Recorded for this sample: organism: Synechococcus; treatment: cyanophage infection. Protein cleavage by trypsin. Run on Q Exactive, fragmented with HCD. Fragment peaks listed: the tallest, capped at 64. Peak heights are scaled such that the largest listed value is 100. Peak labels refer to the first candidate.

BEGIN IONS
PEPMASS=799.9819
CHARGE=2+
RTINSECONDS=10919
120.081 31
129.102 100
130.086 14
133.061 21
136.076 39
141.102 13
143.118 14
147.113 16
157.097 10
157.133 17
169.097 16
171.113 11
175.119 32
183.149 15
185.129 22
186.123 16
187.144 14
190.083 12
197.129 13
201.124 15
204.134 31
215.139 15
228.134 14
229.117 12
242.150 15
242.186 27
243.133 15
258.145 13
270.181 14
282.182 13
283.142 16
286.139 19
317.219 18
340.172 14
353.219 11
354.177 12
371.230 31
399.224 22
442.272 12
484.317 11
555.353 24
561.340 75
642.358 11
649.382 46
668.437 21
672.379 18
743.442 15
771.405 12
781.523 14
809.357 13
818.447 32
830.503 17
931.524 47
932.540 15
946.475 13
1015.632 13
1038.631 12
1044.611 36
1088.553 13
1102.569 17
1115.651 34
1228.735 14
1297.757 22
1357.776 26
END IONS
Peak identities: -
Suggested sequence: unassigned